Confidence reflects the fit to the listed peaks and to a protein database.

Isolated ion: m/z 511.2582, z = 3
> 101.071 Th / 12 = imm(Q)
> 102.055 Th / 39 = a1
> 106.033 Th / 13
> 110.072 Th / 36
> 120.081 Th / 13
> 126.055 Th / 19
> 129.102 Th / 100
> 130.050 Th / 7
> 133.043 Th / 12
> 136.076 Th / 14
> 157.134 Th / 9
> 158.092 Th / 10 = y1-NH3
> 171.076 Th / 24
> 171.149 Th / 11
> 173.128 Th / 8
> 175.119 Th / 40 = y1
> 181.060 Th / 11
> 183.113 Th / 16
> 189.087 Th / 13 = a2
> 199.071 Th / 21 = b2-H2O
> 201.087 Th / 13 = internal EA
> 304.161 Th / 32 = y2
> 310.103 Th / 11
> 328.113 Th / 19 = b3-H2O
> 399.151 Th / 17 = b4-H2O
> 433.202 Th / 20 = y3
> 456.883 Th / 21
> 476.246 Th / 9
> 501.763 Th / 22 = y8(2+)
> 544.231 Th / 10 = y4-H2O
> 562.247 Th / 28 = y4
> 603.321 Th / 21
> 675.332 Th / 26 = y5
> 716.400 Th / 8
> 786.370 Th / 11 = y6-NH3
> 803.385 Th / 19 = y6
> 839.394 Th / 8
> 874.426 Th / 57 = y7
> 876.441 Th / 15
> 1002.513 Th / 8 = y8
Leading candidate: ESEALKAQLEEER
Probability correct: 99%
Other contenders: none
Mods: none
From protein: Envoplakin (EVPL, Q92817)
Protein positions: 913-925
Protein's organism: Homo sapiens
Neutral mass: 1530.753 Da
Order not shown by the fragments: E1-L5

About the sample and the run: The sample was taken from Homo sapiens. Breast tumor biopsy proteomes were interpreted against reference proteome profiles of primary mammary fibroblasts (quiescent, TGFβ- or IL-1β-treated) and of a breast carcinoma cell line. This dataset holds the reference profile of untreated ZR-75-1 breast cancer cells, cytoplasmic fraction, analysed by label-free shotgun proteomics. Sample conditions: strain: ZR-75-1; material: cultured breast cancer cells; health: breast carcinoma cell line; method: label-free LC-MS/MS, Q Exactive. Digestion was done with trypsin. The fragmentation method was HCD.